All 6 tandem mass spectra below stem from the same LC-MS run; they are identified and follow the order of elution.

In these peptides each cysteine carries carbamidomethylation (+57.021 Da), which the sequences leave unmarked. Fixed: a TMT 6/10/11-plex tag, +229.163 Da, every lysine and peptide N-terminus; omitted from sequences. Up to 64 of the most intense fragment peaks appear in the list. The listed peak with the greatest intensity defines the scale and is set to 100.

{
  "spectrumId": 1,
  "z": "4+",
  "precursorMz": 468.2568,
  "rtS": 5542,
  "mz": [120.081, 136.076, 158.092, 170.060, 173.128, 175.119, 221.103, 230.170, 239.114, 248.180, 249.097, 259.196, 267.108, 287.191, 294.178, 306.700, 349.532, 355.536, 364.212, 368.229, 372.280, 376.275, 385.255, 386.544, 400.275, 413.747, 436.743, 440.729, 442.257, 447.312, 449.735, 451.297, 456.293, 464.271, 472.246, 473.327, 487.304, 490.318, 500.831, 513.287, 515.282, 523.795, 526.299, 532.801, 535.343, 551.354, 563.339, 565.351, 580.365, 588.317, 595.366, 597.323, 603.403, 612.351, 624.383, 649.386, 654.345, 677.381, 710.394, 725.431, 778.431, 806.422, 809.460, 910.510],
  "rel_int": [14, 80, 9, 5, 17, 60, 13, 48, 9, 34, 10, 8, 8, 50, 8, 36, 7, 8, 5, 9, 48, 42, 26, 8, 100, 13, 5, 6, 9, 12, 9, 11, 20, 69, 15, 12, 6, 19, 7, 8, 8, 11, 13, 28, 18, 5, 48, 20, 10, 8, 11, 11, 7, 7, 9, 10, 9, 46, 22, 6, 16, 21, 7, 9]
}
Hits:
  GLYNEHTVDRAPLR - confident, 99%
Mods: only the fixed ones; Calculated mass: 1869.0060 Da; Precursor error: -4.2 ppm; Explained intensity: 74%; Source protein: RNA demethylase ALKBH5 (ALKBH5, Q6P6C2)
Matched peaks: y1 175.119, y3 385.255, y4 456.293, y5++ 306.700, y6++ 364.212, y7++ 413.747, y8++ 464.271, y9++ 532.801, y9+++ 355.536, y10++ 597.323, y11++ 654.345, b1 287.191, b2 400.275, b3 563.339, b4 677.381, b5 806.422, b6++ 472.246, y1-NH3 158.092, y3-NH3 368.229, y5-NH3 595.366, y6-NH3 710.394, y7-NH3 809.460, y8-NH3 910.510, y9-H2O++ 523.795, y10-H2O++ 588.317, a1 259.196, a2 372.280, a3 535.343, a4 649.386, a5 778.431, internal HT-H2O 221.103, internal HT 239.114, internal EH-H2O 249.097, internal EH 267.108, imm. Y 136.076, intact tag 230.170

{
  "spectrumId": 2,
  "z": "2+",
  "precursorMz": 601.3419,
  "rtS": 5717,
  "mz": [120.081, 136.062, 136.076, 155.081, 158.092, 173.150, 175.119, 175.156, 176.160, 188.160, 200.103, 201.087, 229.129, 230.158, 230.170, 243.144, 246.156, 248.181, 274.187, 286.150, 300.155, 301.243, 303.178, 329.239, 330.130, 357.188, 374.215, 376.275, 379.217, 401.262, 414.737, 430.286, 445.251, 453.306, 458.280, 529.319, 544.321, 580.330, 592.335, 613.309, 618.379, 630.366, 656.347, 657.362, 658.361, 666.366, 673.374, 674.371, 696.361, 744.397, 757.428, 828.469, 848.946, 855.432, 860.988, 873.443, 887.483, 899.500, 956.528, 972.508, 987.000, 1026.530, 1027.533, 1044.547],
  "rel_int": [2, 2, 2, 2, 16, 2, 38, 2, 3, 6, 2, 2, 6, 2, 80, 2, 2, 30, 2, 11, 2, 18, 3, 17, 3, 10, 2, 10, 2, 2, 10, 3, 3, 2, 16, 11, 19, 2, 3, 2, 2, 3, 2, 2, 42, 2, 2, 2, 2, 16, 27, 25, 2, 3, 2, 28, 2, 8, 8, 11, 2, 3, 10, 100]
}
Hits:
  VEAEVAAGAR - confident, 99%
Mods: only the fixed ones; Calculated mass: 1200.6665 Da; Precursor error: +2.3 ppm; Explained intensity: 64%; Source protein: Periaxin (PRX, Q9BXM0)
Matched peaks: y1 175.119, y2 246.156, y3 303.178, y4 374.215, y5 445.251, y6 544.321, y8 744.397, y9 873.443, b1 329.239, b2 458.280, b3 529.319, b4 658.361, b5 757.428, b6 828.469, b7 899.500, b8 956.528, y1-NH3 158.092, y2-NH3 229.129, y3-NH3 286.150, y4-NH3 357.188, y9-H2O 855.432, a1 301.243, a2 430.286, a4 630.366, precursor-H2O++ 592.335, internal AAG 200.103, internal EA 201.087, internal AEV 300.155, internal EAE 330.130, intact tag 230.170

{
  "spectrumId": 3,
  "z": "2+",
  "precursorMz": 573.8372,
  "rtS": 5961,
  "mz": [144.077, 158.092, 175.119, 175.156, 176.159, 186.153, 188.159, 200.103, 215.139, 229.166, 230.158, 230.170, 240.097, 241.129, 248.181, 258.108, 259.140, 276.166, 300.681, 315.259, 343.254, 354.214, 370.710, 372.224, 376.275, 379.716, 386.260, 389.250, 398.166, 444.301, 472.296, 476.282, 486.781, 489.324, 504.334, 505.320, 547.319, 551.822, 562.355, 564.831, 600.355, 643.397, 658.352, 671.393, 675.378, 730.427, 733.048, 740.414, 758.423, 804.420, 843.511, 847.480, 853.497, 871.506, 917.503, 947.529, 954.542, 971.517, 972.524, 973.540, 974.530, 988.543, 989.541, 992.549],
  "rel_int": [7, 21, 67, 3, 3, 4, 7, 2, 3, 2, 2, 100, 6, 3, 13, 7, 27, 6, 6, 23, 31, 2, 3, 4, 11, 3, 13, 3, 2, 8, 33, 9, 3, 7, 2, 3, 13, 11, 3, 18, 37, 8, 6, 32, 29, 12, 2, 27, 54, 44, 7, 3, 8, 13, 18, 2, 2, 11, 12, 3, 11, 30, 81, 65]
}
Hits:
  IEQASLTR - confident, 99%
Mods: only the fixed ones; Calculated mass: 1145.6607 Da; Precursor error: -0.8 ppm; Explained intensity: 65%; Source protein: Antiviral innate immune response effector IFIT1 (IFIT1, P09914)
Matched peaks: y1 175.119, y2 276.166, y3 389.250, y4 476.282, y5 547.319, y6 675.378, y7 804.420, b1 343.254, b2 472.296, b3 600.355, b4 671.393, b5 758.423, b6 871.506, y1-NH3 158.092, y2-NH3 259.140, y3-NH3 372.224, y6-NH3 658.352, b5-H2O 740.414, b6-H2O 853.497, b7-H2O 954.542, a1 315.259, a2 444.301, a4 643.397, a5 730.427, a6 843.511, precursor-H2O++ 564.831, internal QA 200.103, internal LT 215.139, internal EQ-H2O 240.097, internal EQ 258.108, intact tag 230.170

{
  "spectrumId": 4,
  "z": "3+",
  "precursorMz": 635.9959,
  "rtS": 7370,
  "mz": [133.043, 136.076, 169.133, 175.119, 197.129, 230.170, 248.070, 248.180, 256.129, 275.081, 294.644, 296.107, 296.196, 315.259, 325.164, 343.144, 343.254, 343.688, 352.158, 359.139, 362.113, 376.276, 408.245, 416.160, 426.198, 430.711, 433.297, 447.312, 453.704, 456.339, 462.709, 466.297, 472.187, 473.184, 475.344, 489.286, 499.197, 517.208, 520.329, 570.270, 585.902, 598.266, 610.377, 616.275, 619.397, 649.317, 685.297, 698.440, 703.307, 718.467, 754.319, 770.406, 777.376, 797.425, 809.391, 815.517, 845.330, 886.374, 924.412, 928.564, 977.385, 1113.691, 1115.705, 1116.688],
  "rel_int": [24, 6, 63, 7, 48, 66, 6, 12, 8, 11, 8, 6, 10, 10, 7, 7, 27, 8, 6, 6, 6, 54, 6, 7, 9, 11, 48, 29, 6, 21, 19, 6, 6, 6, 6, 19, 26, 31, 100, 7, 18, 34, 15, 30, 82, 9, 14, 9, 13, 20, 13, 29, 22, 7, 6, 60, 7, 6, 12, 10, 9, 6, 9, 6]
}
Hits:
  STACQM(ox)LVCYAK - probable, 90%
Mods: oxidation on M6; Calculated mass: 1904.9564 Da; Precursor error: +5.0 ppm; Explained intensity: 24%; Source protein: Importin-5 (IPO5, O00410)
Matched peaks: y1 376.276, y2 447.312, y3 610.377, y4 770.406, b3 489.286, b4 649.317, b5 777.376, b6 924.412, imm. C(cam) 133.043, imm. Y 136.076, intact tag 230.170

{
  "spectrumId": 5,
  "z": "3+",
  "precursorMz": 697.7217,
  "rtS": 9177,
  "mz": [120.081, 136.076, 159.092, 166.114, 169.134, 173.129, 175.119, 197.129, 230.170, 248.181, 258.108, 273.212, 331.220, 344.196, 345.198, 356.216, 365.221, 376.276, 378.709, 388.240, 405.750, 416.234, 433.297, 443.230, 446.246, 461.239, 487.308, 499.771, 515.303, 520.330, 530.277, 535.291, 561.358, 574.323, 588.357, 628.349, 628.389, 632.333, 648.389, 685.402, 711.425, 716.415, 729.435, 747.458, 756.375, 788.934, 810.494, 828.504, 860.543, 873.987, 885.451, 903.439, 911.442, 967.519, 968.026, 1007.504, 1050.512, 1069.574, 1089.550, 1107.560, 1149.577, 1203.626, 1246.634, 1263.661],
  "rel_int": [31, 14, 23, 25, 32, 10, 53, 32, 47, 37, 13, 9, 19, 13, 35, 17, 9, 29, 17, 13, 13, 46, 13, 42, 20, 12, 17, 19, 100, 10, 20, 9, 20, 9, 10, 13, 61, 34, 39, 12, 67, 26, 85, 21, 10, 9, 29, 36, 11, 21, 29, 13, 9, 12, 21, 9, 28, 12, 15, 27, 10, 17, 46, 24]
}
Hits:
  DAVITVPVFFNQAERR - confident, 99%
Mods: only the fixed ones; Calculated mass: 2090.1476 Da; Precursor error: -2.1 ppm; Explained intensity: 59%; Source protein: Hypoxia up-regulated protein 1 (HYOU1, Q9Y4L1)
Matched peaks: y1 175.119, y2 331.220, y2++ 166.114, y10 1263.661, y10++ 632.333, y13++ 788.934, y15++ 873.987, b1 345.198, b2 416.234, b3 515.303, b4 628.389, b5 729.435, b6 828.504, y6-NH3 756.375, y7-NH3 903.439, y8-NH3 1050.512, y9-NH3 1149.577, y10-NH3 1246.634, b5-H2O 711.425, b6-H2O 810.494, a2 388.240, a3 487.308, internal VP-CO 169.134, internal VP 197.129, internal PVF 344.196, imm. F 120.081, intact tag 230.170

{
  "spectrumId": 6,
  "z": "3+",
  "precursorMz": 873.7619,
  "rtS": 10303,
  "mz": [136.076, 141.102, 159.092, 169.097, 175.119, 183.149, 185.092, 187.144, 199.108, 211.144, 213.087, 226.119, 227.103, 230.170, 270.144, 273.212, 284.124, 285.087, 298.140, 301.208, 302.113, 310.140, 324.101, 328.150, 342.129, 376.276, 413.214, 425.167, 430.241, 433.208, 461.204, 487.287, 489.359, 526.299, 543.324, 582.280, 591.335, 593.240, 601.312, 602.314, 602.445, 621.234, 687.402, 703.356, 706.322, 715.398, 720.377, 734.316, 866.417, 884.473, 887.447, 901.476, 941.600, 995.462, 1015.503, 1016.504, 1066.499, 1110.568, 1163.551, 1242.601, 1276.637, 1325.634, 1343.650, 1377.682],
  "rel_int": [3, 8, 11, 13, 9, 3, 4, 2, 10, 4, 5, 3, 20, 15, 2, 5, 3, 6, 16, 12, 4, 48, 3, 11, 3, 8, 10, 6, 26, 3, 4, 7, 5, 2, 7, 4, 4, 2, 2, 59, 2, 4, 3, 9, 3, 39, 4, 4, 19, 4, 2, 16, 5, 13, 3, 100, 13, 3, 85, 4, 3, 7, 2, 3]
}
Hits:
  AWDLWDPETLPAEYCLPSAR - confident, 99%
Mods: only the fixed ones; Calculated mass: 2618.2678 Da; Precursor error: -1.5 ppm; Explained intensity: 90%; Source protein: L-fucose kinase (FCSK, Q8N0W3)
Matched peaks: y1 175.119, y4 430.241, y5 543.324, y6 703.356, y7 866.417, y8 995.462, y9 1066.499, y10 1163.551, y10++ 582.280, y11 1276.637, y12 1377.682, b1 301.208, b2 487.287, b3 602.314, b4 715.398, b5 901.476, b6 1016.504, b8 1242.601, b9 1343.650, y4-NH3 413.214, y5-NH3 526.299, b9-H2O 1325.634, a1 273.212, a4 687.402, internal PA-CO 141.102, internal PA 169.097, internal LP-CO 183.149, internal PS 185.092, internal PE-CO 199.108, internal LP 211.144, internal DP 213.087, internal PE 227.103, internal PAE 298.140, internal WD 302.113, internal PET-H2O 310.140, internal YC 324.101, internal PET 328.150, internal DPE 342.129, internal PAEY 461.204, internal PAEYC 621.234, internal PAEYCL 734.316, imm. Y 136.076, imm. W 159.092, intact tag 230.170

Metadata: The sample was obtained from Homo sapiens. Proteogenomic study of lung adenocarcinoma in never-smokers lacking EGFR and ALK alterations, integrating genome, transcriptome and TMT-based proteome and phosphoproteome of tumors and adjacent normal tissue. Tumors were classified into proliferation, immune, angiogenesis and metabolism subgroups with distinct outcomes. Each run is one high-pH fraction of a TMT 10-plex set mixing several patients' samples. Recorded for this sample: material: lung tissue; clinical group: never-smoker lung adenocarcinoma without EGFR or ALK alteration; extract: tryptic peptides, high-pH reversed-phase fraction, global proteome; fraction: 10. Digestion enzyme: trypsin. Note that the data were acquired on Q Exactive with HCD fragmentation.